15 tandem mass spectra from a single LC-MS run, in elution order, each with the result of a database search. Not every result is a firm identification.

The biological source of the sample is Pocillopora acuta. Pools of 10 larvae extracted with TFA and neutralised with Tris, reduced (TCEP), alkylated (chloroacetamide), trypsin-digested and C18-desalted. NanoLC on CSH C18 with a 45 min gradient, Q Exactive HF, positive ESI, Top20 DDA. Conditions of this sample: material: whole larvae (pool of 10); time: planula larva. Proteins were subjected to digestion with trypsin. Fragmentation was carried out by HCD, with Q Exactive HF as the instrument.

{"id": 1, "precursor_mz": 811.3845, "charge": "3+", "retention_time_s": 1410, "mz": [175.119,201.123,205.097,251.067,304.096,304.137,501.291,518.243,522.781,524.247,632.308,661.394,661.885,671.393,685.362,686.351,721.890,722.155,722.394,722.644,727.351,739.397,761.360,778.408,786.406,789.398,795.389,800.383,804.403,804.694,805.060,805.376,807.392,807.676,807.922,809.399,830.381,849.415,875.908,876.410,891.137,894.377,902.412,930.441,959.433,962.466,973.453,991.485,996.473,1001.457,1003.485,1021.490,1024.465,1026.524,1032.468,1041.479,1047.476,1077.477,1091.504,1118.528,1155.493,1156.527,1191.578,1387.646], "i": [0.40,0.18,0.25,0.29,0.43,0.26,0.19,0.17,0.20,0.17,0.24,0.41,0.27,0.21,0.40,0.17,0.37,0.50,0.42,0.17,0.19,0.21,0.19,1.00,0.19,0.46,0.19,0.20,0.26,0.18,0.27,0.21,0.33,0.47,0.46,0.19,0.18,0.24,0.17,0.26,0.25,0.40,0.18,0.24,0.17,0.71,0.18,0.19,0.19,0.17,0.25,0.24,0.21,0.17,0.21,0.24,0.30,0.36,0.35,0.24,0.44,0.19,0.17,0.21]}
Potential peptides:
  YRPAGNM(+15.99)VGDYAENVPKGSFDK at M+1 (0.45)
Measured neutral mass: 2431.132 Da (M+1 peak)
Peaks accounted for: 778.408 = y7+; 962.466 = b9+; 1077.477 = b10+; 1047.476 = y20-H2O++; 805.060 = precursor-H2O+++; 804.403 = y15-H2O++; 876.410 = b16++ iso1; 805.376 = precursor-NH3+++; 959.433 = b18-H2O++; 875.908 = b16++; 1191.578 = y11+

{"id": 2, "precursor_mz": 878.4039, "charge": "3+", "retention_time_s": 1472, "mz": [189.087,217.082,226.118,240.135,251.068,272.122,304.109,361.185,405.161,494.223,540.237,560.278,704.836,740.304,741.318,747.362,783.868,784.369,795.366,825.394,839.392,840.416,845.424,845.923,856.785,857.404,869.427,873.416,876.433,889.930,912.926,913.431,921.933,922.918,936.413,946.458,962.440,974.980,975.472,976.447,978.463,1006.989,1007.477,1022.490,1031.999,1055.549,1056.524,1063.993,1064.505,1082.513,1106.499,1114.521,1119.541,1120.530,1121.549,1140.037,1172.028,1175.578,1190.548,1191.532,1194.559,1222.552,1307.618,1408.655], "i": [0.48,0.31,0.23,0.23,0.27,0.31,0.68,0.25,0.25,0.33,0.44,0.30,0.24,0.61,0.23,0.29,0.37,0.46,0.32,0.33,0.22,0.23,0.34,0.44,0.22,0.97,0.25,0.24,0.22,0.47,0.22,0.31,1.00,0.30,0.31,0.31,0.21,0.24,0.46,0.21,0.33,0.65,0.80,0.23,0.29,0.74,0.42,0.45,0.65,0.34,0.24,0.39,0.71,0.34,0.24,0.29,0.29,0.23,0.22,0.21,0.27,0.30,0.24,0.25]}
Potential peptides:
  TSTDTNGLEFSATSTPM(+15.99)KSAVEGER at M+1 (0.95)
Intensity explained: 49%
Measured neutral mass: 2632.190 Da (M+1 peak)
Peaks accounted for: 921.933 = y17++; 857.404 = y16++; 1055.549 = y10-CH4SO+; 1119.541 = y10+; 1006.989 = y19++; 189.087 = b2+; 889.930 = y17-CH4SO++; 784.369 = y15++ iso1; 1063.993 = y20++; 1114.521 = y21++; 783.868 = y15++; 978.463 = y18++; 272.122 = b3-H2O+; 913.431 = y17-NH3++; 560.278 = y10++; 1222.552 = y23++; 747.362 = y7+; 1031.999 = y20-CH4SO++; 1140.037 = y22-CH4SO++; 1172.028 = y22++; 1408.655 = y13+; 361.185 = y3+; 405.161 = b4+; 704.836 = y13++; 974.980 = y19-CH4SO++; 1307.618 = y12+; 1022.490 = y9+; 912.926 = y17-H2O++

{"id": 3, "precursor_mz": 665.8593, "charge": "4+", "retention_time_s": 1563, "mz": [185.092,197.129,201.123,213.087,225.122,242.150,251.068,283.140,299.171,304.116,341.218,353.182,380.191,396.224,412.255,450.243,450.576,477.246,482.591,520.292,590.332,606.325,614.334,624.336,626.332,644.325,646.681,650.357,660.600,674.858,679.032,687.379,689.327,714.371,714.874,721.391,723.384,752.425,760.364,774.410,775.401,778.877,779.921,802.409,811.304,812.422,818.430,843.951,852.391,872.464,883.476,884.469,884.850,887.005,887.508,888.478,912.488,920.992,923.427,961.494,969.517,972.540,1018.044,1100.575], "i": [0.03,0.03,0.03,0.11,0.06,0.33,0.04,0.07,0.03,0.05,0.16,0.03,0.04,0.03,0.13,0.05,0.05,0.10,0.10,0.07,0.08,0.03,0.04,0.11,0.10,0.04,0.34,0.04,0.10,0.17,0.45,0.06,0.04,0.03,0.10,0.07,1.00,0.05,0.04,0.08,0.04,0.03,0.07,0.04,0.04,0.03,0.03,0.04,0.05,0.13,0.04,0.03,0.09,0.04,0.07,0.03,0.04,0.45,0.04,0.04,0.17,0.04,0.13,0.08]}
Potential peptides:
  IQVAPDPPPGQIPPPDRHVSINGTR at M+2 (0.99)
Intensity explained: 81%
From protein: K Homology domain-containing protein (pdam_00022815, A0A3M6U110)
Measured neutral mass: 2659.408 Da (M+2 peak)
Peaks accounted for: 723.384 = y13++; 920.992 = y17++; 679.032 = y19+++; 646.681 = y18+++; 242.150 = b2+; 969.517 = y18++; 674.858 = y12++; 341.218 = b3+; 1018.044 = y19++; 412.255 = b4+; 872.464 = y16++; 624.336 = b6+; 213.087 = internal-PD; 482.591 = y13+++; 714.874 = y13-NH3++; 626.332 = y11++; 477.246 = internal-PPPGQ; 590.332 = internal-PPPGQI; 1100.575 = b11+; 779.921 = y14++; 520.292 = y9++; 721.391 = b7+; 283.140 = internal-PGQ; 225.122 = b2-NH3+; 450.576 = y12+++ iso1; 450.243 = y12+++; 883.476 = y8+; 380.191 = internal-PPGQ; 614.334 = y17+++; 912.488 = y17-NH3++; 843.951 = y15++; 185.092 = internal-PD-CO; 299.171 = internal-QVA; 888.478 = b17++; 714.371 = y13-H2O++; 606.325 = b6-H2O+; 201.123 = internal-SI; 396.224 = internal-QVAP

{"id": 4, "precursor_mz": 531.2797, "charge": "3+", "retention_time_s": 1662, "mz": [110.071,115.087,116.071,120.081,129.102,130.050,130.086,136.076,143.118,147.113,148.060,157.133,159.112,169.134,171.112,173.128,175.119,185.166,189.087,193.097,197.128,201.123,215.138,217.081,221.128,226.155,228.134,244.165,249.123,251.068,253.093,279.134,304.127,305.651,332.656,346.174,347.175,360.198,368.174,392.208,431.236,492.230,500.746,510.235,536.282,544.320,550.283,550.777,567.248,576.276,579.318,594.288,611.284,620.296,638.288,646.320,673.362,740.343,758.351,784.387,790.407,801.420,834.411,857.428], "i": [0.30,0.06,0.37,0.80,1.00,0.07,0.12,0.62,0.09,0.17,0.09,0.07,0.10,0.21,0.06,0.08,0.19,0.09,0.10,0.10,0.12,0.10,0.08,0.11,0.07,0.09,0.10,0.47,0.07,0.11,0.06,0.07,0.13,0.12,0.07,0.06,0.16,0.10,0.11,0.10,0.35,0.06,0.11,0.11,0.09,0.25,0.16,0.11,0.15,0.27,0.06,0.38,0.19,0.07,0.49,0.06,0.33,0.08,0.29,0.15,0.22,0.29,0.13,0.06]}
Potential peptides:
  KGSSFSPVQEIANAR at M+1 (0.99)
Intensity explained: 30%
Measured neutral mass: 1590.817 Da (M+1 peak)
Peaks accounted for: 120.081 = imm F; 594.288 = b6+; 431.236 = y4+; 673.362 = y6+; 801.420 = y7+; 576.276 = b6-H2O+; 544.320 = y5+; 790.407 = b8+; 175.119 = y1+; 784.387 = y7-NH3+; 392.208 = y7-H2O++; 360.198 = y3+; 346.174 = b7++

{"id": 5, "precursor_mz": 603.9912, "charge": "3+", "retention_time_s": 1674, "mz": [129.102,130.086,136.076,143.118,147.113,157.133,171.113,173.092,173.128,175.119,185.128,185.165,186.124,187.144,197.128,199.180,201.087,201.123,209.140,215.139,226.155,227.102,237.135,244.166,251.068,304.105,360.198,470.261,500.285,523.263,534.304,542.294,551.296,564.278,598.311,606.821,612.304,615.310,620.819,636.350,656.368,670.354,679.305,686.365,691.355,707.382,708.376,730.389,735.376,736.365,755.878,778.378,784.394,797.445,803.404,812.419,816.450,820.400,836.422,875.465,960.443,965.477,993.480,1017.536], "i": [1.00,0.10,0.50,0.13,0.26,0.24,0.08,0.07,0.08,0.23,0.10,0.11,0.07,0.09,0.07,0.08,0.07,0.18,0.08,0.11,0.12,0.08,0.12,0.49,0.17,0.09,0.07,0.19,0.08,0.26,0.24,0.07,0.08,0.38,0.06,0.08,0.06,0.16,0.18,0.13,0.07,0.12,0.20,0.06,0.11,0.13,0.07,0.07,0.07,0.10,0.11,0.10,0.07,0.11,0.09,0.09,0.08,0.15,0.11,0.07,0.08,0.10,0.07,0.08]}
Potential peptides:
  KGLNEIYGHDLVPEPK at M+1 (0.99)
Intensity explained: 43%
Measured neutral mass: 1808.952 Da (M+1 peak)
Peaks accounted for: 129.102 = y1-H2O+; 136.076 = imm Y; 244.166 = y2+; 564.278 = b10++; 147.113 = y1+; 470.261 = y4+; 620.819 = b11++; 226.155 = y2-H2O+; 670.354 = b12++; 755.878 = y13++; 797.445 = y7+; 130.086 = y1-NH3+; 812.419 = y14++; 875.465 = b8+; 542.294 = b5+; 186.124 = b2+; 612.304 = b11-NH3++

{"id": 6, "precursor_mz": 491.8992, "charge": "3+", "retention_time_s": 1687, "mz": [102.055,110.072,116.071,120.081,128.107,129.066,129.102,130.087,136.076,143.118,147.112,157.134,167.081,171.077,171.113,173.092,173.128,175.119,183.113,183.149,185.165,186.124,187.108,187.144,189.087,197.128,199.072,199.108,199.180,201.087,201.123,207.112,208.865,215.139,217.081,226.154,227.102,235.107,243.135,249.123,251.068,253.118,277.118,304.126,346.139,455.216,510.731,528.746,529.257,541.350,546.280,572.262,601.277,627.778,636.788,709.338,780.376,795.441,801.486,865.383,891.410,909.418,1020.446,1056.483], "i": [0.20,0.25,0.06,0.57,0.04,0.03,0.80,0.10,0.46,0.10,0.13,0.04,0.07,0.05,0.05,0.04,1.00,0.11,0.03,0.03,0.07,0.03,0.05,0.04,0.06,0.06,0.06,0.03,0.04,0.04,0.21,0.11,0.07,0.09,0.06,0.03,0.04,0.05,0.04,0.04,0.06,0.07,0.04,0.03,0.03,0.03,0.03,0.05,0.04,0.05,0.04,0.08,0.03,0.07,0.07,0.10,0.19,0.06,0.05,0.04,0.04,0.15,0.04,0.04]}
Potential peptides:
  SLESFEAYRHYA at M+1 (0.99)
Intensity explained: 62%
Measured neutral mass: 1472.676 Da (M+1 peak)
Peaks accounted for: 173.128 = a2+; 120.081 = imm F; 136.076 = imm Y; 110.072 = imm H; 201.123 = b2+; 102.055 = imm E; 780.376 = y6+; 909.418 = y7+; 709.338 = y5+; 215.139 = internal-LE-CO; 572.262 = y9++; 253.118 = y2+; 636.788 = y10++; 627.778 = y10-H2O++; 189.087 = internal-ES-CO; 217.081 = internal-ES; 199.072 = internal-ES-H2O; 235.107 = y2-H2O+; 528.746 = y8++; 243.135 = internal-LE; 277.118 = internal-FE; 1056.483 = y8+; 249.123 = internal-FE-CO; 546.280 = y4+; 201.087 = internal-EA; 173.092 = internal-EA-CO; 891.410 = y7-H2O+; 529.257 = y4-NH3+; 183.113 = b2-H2O+; 455.216 = y7++

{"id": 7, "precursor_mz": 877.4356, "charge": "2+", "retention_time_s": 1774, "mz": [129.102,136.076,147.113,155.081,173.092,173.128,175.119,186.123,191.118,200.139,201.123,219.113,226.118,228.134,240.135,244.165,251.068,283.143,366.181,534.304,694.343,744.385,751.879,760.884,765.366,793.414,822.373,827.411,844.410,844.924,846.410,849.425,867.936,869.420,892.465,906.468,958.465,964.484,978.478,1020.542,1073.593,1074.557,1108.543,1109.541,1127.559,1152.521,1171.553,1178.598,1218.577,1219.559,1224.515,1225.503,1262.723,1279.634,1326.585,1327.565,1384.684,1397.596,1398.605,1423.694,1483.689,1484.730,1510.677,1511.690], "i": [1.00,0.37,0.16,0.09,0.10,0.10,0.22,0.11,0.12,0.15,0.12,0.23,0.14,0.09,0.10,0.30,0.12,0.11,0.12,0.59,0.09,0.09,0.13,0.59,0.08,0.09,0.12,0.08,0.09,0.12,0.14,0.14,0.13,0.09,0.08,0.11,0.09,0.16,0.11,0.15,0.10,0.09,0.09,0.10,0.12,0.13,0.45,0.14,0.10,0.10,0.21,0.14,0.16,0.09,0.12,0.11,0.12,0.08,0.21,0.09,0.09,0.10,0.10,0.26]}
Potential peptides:
  KLLACDSDGLSDPYVR at M+2 (0.90)
Measured neutral mass: 1752.857 Da (M+2 peak)
Peaks accounted for: 534.304 = y4+; 136.076 = imm Y; 1511.690 = y14+ iso1; 175.119 = y1+; 1398.605 = y13+ iso1; 846.410 = b8+; 867.936 = precursor-NH3++; 1326.585 = y12+; 906.468 = y8+; 1218.577 = b12+; 1109.541 = y10+ iso1; 1510.677 = y14+; 1108.543 = y10+; 1397.596 = y13+

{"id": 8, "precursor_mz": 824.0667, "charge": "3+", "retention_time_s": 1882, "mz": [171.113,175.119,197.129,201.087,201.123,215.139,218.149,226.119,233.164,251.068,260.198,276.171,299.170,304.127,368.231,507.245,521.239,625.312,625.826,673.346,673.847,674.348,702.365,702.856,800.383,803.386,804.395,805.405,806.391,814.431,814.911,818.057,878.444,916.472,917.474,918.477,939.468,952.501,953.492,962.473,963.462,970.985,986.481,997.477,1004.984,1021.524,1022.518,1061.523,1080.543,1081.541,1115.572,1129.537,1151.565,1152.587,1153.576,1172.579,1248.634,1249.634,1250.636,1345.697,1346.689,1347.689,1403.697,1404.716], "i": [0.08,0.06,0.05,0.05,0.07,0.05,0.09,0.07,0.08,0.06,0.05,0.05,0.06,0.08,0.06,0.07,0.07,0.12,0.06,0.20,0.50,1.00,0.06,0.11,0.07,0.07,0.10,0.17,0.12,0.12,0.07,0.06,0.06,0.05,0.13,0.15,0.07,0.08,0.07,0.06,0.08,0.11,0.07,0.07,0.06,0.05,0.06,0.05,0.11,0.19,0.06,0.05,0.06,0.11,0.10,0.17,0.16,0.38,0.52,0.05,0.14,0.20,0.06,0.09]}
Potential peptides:
  EAFKAYDTENKGYFTSDELLK at M+1 (0.85)
Intensity explained: 8%
Measured neutral mass: 2469.178 Da (M+1 peak)
Peaks accounted for: 1172.579 = y10+; 952.501 = y8+; 997.477 = y17++; 818.057 = precursor-NH3+++; 1115.572 = y9+; 201.087 = b2+; 1061.523 = y18++; 260.198 = y2+

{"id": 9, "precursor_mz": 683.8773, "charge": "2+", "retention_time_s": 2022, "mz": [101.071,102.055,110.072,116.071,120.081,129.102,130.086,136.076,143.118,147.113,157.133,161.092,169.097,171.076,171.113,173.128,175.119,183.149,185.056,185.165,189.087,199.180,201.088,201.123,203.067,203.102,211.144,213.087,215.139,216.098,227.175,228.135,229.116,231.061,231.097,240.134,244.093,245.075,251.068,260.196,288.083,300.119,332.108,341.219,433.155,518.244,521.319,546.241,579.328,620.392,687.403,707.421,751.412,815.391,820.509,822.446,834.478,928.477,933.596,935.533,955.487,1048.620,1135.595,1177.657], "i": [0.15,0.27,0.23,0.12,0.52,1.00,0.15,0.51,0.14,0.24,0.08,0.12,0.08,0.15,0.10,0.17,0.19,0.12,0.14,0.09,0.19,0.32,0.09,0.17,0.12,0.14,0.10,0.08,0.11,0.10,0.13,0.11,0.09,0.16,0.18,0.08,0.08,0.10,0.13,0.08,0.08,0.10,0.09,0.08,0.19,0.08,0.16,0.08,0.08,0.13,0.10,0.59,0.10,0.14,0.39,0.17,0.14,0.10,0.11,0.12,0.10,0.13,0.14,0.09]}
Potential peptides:
  TSEDLLSVAFRK at M+1 (0.99)
Intensity explained: 45%
From protein: EF-hand domain-containing protein (pdam_00003990, A0A3M6TE70)
Measured neutral mass: 1365.740 Da (M+1 peak)
Peaks accounted for: 129.102 = y1-H2O+; 707.421 = y6+; 120.081 = imm F; 820.509 = y7+; 102.055 = imm E; 147.113 = y1+; 433.155 = b4+; 189.087 = b2+; 521.319 = y4+; 130.086 = y1-NH3+; 171.076 = b2-H2O+; 620.392 = y5+; 1048.620 = y9+; 161.092 = a2+; 933.596 = y8+; 300.119 = b3-H2O+; 332.108 = internal-SED; 1177.657 = y10+; 518.244 = a5+; 546.241 = b5+

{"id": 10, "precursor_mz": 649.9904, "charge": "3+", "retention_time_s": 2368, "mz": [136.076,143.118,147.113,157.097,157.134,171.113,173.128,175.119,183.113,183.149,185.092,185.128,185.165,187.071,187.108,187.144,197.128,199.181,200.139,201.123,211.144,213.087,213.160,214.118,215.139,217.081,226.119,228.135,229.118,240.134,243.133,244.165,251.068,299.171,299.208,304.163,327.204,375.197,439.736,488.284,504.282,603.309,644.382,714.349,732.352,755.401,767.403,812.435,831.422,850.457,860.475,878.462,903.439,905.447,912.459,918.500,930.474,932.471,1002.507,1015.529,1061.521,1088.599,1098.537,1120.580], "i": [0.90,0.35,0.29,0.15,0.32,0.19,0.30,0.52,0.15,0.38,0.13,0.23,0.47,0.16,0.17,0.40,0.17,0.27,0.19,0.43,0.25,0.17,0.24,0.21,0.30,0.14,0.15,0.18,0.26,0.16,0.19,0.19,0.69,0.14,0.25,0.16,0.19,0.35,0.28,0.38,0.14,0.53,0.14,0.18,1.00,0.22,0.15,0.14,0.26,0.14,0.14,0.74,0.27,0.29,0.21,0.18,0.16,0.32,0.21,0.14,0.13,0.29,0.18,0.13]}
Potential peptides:
  GVGIISEETETVEDIAER at M+1 (0.99)
Intensity explained: 29%
Measured neutral mass: 1946.949 Da (M+1 peak)
Peaks accounted for: 732.352 = y6+; 603.309 = y5+; 175.119 = y1+; 488.284 = y4+; 375.197 = y3+; 932.471 = y8+; 831.422 = y7+; 299.208 = a4+; 214.118 = b3+; 327.204 = b4+; 714.349 = y6-H2O+; 1098.537 = b11-H2O+; 304.163 = y2+; 157.097 = b2+; 767.403 = b8-H2O+; 1061.521 = y9+

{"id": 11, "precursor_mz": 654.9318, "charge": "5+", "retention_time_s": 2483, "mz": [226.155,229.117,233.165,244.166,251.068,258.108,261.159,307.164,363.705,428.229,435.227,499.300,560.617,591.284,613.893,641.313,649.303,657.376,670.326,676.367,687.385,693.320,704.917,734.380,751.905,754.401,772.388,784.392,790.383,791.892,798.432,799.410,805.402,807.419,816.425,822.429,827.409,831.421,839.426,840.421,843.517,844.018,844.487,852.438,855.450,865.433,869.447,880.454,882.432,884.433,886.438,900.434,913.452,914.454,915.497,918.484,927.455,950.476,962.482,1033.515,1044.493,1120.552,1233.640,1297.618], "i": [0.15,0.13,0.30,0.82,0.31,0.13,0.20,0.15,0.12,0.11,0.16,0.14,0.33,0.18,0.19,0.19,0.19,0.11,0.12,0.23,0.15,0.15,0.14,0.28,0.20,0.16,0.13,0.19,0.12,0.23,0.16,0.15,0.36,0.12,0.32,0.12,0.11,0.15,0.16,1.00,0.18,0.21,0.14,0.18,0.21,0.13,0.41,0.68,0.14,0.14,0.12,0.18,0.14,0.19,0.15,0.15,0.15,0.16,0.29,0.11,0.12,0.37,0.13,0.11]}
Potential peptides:
  NKGHGFITPDDGGKDIFVHISDIEGEFVPK at M+2 (0.90)
Intensity explained: 26%
From protein: CSD domain-containing protein (pdam_00004525, A0A3M6V2E1)
Measured neutral mass: 3269.623 Da (M+2 peak)
Peaks accounted for: 244.166 = y2+; 1120.552 = y10+; 805.402 = y7+; 676.367 = y6+; 855.450 = b8+; 641.313 = b6+; 914.454 = y16-NH3++; 784.392 = b22+++; 900.434 = b17++; 754.401 = b7+; 226.155 = y2-H2O+; 918.484 = y8+; 1233.640 = y11+; 428.229 = b8++; 1033.515 = y9+

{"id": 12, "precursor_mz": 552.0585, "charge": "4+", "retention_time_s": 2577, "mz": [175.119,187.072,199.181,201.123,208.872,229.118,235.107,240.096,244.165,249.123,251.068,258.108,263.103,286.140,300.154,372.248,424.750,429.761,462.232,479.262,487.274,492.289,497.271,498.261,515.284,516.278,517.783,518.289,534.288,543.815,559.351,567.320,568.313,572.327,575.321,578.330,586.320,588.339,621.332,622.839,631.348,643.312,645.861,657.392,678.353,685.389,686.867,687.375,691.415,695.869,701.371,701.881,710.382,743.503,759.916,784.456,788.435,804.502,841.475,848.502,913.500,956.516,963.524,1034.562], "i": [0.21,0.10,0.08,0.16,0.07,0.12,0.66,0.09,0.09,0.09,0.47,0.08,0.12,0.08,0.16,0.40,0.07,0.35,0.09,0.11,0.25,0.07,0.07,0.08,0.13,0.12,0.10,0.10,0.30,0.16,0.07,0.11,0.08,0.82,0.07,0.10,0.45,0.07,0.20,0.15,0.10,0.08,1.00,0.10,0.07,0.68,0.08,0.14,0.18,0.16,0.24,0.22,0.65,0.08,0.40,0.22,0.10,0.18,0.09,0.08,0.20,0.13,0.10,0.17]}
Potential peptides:
  KTGLDAVVEFGIDDSLLVRR at M+2 (0.99)
Intensity explained: 57%
Measured neutral mass: 2204.205 Da (M+2 peak)
Peaks accounted for: 645.861 = y11++; 572.327 = y10++; 685.389 = b7+; 710.382 = y12++; 586.320 = b6+; 372.248 = y6++; 759.916 = y13++; 429.761 = y7++; 487.274 = y8++; 701.371 = y12-H2O++; 784.456 = b8+; 175.119 = y1+; 913.500 = b9+; 201.123 = internal-SL; 543.815 = y9++; 300.154 = internal-LDA; 515.284 = b5+; 956.516 = y8-NH3+; 229.118 = internal-LD; 657.392 = a7+; 187.072 = internal-DA; 286.140 = internal-GLD; 568.313 = b6-H2O+; 497.271 = b5-H2O+

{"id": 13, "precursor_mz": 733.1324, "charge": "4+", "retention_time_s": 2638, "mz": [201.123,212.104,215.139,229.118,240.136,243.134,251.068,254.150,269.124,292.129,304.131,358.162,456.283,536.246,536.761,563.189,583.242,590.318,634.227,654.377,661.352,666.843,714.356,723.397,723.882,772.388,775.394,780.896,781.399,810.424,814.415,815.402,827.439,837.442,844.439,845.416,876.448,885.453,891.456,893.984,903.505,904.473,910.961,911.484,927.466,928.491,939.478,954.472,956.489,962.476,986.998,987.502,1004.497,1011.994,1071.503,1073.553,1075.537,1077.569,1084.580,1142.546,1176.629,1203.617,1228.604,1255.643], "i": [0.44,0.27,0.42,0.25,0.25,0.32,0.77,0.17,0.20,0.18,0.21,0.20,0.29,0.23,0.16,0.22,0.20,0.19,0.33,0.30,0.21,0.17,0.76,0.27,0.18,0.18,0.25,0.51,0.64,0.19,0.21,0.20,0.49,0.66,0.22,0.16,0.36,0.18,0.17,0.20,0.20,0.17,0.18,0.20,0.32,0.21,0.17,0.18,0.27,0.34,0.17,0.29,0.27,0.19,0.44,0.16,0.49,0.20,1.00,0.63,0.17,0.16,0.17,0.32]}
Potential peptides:
  NRLNSELEDALIDLEKAQTNASNLEK at M+1 (0.99)
Intensity explained: 59%
From protein: Myosin motor domain-containing protein (pdam_00004233, A0A3M6UH47)
Measured neutral mass: 2928.500 Da (M+1 peak)
Peaks accounted for: 714.356 = b6+; 837.442 = y15++; 781.399 = y14++ iso1; 1142.546 = b10+; 780.896 = y14++; 827.439 = b7+; 1075.537 = y10+; 1071.503 = b9+; 201.123 = internal-ID-CO; 215.139 = internal-EL-CO; 876.448 = y8+; 1255.643 = b11+; 243.134 = internal-EL; 927.466 = b16++; 987.502 = y18++ iso1; 1004.497 = y9+; 956.489 = b8+; 723.397 = y13++; 775.394 = y7+; 229.118 = internal-ID; 536.246 = b9++; 928.491 = a8+; 661.352 = y6+; 893.984 = y16++; 1077.569 = b19++; 358.162 = internal-LED; 590.318 = y5+; 810.424 = b7-NH3+; 954.472 = b17-NH3++; 885.453 = y16-NH3++; 772.388 = y14-NH3++; 666.843 = y12++; 986.998 = y18++; 1203.617 = y11+

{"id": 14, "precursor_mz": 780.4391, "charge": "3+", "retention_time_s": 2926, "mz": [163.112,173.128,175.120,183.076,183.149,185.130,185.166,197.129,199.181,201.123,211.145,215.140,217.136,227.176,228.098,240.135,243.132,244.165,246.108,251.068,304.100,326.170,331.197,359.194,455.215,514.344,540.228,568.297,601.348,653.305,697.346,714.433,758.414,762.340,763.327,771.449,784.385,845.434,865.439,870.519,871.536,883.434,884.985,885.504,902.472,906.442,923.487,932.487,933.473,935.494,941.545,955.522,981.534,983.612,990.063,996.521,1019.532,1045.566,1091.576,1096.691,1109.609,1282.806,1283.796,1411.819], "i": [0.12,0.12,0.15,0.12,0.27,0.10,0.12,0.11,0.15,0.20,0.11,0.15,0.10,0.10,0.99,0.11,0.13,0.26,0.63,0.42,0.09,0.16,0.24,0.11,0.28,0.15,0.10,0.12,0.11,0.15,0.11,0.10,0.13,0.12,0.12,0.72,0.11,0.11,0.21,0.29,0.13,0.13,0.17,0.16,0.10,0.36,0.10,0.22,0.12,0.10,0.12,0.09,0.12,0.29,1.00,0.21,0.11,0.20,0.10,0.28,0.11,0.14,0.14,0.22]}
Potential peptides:
  SSAIPLDEIESVILVGGGTRVPK at M+2 (0.99)
Intensity explained: 57%
Measured neutral mass: 2338.295 Da (M+2 peak)
Peaks accounted for: 990.063 = y19++; 228.098 = b3-H2O+; 771.449 = y8+; 246.108 = b3+; 870.519 = y9+; 983.612 = y10+; 455.215 = internal-PLDE; 1096.691 = y11+; 183.149 = internal-IP-CO; 244.165 = y2+; 331.197 = a4+; 1411.819 = y14+; 884.985 = y17++; 326.170 = internal-PLD; 199.181 = internal-IL-CO; 1282.806 = y13+; 568.297 = internal-PLDEI; 941.545 = y18++; 981.534 = y19-NH3++; 197.129 = internal-VP; 697.346 = internal-PLDEIE; 359.194 = b4+; 211.145 = internal-IP; 714.433 = y7+; 227.176 = internal-IL; 185.130 = internal-AI

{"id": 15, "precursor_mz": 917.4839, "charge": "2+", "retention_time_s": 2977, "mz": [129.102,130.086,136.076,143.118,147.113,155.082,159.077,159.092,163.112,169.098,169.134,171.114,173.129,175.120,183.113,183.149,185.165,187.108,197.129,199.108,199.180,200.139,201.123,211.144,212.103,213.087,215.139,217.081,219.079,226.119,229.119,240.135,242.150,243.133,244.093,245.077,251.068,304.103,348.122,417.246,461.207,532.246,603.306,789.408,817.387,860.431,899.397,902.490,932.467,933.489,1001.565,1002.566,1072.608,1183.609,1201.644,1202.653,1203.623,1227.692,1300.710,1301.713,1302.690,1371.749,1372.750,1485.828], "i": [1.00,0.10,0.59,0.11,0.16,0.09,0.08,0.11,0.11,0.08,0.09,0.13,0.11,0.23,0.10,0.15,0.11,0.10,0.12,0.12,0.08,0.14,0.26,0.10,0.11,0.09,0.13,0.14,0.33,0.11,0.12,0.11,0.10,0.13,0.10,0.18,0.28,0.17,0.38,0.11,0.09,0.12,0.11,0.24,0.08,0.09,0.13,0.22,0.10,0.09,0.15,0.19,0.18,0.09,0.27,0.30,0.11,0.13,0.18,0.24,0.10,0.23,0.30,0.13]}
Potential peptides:
  M(+15.99)AEIAVEAVLSVADLER at M+2 (0.99)
Intensity explained: 37%
Measured neutral mass: 1832.953 Da (M+2 peak)
Peaks accounted for: 348.122 = b3+; 219.079 = b2+; 1372.750 = y13+ iso1; 1202.653 = y11+ iso1; 1201.644 = y11+; 1301.713 = y12+ iso1; 789.408 = y7+; 1371.749 = y13+; 175.120 = y1+; 902.490 = y8+; 1002.566 = y9+ iso1; 1300.710 = y12+; 1072.608 = y10+; 1001.565 = y9+; 532.246 = b5+; 417.246 = y3+; 603.306 = y5+; 155.082 = b2-CH4SO+; 461.207 = b4+